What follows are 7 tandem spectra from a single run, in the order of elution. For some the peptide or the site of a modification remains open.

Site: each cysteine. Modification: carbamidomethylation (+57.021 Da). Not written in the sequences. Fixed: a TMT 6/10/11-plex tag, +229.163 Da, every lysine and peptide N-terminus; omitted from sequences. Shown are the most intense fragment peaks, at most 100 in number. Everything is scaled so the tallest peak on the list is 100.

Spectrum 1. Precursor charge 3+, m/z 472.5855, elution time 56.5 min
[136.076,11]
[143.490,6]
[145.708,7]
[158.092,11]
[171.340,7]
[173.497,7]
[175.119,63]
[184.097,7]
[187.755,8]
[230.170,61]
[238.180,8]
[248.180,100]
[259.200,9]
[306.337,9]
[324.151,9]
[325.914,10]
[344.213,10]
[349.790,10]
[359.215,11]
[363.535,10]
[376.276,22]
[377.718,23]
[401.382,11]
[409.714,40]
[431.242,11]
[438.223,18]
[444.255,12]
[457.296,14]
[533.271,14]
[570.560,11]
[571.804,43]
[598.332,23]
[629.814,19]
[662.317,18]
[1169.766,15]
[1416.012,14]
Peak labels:
y1: 175.119
cleaved tag: 230.170
b5^2: 409.714
y7^2: 377.718
y6: 598.332
b6^2: 438.223
b4: 662.317
b3: 533.271
y4: 444.255
y1-17: 158.092
b1: 359.215
Best match: ESSERGPPTAR (95%)
Modifications: only the fixed ones
Protein match: Microtubule-associated serine/threonine-protein kinase 4 (MAST4, O15021)
Position in protein: 1972-1982
Measured neutral mass: 1414.735 Da
Residues whose order the peaks leave open: P8-A10

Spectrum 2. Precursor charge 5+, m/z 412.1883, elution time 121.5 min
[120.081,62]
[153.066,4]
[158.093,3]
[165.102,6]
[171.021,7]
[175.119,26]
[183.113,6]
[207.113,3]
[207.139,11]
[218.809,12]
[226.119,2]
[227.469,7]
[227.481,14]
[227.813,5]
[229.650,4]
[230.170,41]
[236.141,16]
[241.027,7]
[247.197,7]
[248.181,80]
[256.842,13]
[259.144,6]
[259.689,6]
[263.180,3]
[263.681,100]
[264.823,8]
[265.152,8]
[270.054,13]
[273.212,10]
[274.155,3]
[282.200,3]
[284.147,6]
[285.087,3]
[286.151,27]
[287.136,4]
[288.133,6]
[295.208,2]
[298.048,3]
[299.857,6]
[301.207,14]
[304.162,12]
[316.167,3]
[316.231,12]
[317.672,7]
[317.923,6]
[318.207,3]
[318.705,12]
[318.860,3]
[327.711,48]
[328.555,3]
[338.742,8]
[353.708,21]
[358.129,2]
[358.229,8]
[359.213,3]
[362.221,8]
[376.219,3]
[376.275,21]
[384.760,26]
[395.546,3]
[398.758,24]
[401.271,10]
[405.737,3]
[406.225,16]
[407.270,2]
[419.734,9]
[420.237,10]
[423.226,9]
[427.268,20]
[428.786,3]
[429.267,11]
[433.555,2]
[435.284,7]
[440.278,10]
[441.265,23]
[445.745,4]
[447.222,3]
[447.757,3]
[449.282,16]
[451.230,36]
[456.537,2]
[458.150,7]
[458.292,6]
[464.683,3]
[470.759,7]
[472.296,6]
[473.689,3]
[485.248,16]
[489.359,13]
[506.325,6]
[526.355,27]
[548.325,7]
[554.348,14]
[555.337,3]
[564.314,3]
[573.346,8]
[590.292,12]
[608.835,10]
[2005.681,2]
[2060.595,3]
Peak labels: no assignments
Best match: no peptide assigned
Measured neutral mass: 2055.905 Da

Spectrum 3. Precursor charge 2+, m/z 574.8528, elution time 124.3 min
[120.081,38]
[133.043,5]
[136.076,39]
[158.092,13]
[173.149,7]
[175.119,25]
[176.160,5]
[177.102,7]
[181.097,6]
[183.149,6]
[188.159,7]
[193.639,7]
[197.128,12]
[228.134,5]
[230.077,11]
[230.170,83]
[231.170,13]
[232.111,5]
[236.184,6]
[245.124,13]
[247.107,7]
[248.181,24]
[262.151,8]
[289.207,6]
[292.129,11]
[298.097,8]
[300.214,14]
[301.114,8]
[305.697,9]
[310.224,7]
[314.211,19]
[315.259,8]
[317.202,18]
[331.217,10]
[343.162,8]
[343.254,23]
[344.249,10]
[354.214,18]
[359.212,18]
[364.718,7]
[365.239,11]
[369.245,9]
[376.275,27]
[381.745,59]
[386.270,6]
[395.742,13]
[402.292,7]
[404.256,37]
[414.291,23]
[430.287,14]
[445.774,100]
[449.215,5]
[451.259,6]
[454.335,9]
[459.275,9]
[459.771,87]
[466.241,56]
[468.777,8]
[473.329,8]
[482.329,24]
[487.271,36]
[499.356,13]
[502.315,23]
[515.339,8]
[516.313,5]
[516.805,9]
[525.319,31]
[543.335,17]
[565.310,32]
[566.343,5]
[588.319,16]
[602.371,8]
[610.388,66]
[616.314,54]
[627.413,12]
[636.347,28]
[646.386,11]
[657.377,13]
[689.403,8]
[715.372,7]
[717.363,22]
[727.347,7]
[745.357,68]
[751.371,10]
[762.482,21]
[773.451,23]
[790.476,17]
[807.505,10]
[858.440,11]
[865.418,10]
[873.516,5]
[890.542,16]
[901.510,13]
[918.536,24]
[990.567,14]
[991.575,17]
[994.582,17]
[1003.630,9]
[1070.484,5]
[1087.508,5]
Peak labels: no assignments
Best match: no confident match
Measured neutral mass: 1147.691 Da
Part of the spectrum fits: EQEELNDAVGFSR/3 at m/z 574.96, with y1 175.119, y2 262.151, y4 466.241, b2 487.271, y5 565.310, b3 616.314, y6 636.347, b4 745.357, y7 751.371, b5 858.440, y8 865.418, b7 1087.508

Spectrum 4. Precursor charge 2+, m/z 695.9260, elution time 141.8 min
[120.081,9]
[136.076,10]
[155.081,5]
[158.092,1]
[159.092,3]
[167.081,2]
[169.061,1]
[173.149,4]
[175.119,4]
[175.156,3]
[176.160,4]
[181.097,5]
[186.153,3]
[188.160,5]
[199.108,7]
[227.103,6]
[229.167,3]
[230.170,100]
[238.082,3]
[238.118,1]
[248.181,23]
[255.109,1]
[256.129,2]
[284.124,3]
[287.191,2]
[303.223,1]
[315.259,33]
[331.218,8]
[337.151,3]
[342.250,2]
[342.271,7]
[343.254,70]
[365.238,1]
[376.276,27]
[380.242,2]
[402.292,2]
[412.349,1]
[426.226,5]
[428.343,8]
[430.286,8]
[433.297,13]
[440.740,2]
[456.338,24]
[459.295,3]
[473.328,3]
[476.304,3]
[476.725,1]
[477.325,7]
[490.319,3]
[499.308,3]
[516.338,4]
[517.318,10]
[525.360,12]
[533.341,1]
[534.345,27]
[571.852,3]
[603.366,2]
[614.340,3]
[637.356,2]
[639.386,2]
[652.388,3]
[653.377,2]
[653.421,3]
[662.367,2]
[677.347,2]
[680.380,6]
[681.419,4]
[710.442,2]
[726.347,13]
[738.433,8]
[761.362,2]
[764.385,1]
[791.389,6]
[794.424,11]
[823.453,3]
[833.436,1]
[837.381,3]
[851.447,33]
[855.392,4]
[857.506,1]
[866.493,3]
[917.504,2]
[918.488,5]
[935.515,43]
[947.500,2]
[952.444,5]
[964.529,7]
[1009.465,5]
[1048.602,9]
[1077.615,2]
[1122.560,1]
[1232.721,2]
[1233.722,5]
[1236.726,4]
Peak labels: no assignments
Best match: unassigned
Measured neutral mass: 1389.837 Da

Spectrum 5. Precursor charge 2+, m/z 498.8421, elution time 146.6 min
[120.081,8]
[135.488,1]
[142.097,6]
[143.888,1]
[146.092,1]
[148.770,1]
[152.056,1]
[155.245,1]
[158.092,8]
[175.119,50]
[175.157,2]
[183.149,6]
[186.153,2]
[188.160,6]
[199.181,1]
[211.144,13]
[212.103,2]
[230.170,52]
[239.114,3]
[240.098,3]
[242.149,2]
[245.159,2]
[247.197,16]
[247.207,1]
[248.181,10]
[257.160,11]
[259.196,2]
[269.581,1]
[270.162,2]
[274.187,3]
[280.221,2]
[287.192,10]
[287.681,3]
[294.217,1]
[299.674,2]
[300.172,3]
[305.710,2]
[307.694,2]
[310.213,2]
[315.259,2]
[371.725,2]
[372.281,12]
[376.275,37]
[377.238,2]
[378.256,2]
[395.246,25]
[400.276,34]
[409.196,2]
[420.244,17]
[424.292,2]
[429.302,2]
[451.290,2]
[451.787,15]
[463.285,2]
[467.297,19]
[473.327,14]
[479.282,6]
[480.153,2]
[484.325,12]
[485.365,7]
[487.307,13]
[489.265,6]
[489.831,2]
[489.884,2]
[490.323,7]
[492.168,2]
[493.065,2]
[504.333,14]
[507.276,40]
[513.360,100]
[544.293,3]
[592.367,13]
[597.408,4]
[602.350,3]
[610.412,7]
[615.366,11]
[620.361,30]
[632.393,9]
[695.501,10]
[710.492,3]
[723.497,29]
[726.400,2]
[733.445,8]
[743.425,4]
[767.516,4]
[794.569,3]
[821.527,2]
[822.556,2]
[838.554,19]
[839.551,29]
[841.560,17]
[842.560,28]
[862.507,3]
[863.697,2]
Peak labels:
b3: 513.360
cleaved tag: 230.170
y1: 175.119
b2: 400.276
b5: 723.497
y4-17: 467.297
y4: 484.325
a2: 372.281
y2-17: 257.160
b1: 287.192
a5: 695.501
y1-17: 158.092
p-17^2: 490.323
a3: 485.365
b4: 610.412
y5: 597.408
y2: 274.187
y6: 710.492
internal PLV: 310.213
a1: 259.196
Best match: GLLPLVR (75%)
Measured neutral mass: 995.670 Da

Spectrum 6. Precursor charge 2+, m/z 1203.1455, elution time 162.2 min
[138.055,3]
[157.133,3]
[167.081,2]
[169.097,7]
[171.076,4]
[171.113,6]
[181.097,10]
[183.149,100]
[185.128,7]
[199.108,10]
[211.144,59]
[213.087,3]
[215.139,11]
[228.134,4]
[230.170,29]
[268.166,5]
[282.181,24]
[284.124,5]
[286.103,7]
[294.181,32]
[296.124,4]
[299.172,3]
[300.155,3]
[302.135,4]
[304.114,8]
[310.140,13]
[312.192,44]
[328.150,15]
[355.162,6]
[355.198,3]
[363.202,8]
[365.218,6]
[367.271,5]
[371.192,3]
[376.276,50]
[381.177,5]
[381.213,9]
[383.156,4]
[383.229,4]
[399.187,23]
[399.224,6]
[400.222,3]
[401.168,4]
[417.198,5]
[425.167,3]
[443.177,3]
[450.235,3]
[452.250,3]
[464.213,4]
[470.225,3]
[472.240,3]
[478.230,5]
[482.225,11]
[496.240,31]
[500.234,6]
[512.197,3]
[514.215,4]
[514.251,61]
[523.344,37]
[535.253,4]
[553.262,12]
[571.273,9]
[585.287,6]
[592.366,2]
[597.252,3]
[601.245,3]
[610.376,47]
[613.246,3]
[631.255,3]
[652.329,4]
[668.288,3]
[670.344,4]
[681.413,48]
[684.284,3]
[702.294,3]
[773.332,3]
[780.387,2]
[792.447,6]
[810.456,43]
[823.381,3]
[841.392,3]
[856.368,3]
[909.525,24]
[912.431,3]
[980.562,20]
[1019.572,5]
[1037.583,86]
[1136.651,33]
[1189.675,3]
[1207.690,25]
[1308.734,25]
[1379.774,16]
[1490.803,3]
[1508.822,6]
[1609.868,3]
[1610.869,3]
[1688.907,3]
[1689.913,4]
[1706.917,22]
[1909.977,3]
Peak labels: no assignments
Best match: unassigned
Measured neutral mass: 2404.276 Da

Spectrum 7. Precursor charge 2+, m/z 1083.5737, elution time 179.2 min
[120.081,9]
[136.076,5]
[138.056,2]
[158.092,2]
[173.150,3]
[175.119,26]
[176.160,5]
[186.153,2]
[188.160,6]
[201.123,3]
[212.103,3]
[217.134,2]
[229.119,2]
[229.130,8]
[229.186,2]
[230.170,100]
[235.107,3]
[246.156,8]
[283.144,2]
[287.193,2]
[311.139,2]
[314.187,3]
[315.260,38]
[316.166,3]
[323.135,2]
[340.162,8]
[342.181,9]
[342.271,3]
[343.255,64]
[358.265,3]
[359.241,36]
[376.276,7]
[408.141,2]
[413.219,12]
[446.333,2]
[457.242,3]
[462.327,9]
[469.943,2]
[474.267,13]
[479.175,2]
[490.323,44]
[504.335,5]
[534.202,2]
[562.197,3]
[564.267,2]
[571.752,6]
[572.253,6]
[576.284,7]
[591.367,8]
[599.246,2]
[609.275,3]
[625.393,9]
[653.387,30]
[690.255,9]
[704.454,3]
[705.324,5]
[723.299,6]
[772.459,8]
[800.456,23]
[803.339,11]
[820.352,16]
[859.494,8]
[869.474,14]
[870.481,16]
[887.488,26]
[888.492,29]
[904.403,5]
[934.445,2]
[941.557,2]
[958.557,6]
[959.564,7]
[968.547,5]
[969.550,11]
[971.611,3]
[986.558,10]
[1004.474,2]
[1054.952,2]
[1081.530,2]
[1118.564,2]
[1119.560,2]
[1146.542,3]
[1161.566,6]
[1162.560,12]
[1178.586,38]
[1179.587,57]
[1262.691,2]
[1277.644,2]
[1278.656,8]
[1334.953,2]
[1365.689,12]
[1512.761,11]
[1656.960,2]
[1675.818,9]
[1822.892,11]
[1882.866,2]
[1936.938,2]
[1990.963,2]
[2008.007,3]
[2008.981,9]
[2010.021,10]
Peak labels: no assignments
Best match: unidentified
Measured neutral mass: 2165.133 Da

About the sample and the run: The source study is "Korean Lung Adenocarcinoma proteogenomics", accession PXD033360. Source species: Homo sapiens. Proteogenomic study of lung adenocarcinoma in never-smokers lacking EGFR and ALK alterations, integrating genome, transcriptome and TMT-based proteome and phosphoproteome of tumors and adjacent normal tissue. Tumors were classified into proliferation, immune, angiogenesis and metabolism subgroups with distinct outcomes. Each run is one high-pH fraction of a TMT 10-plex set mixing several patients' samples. Experimental condition: material: lung tissue; clinical group: never-smoker lung adenocarcinoma without EGFR or ALK alteration; extract: tryptic peptides, high-pH reversed-phase fraction, global proteome; fraction: 3. Digestion of the proteins employed trypsin. Fragmentation by HCD; spectra measured on Q Exactive.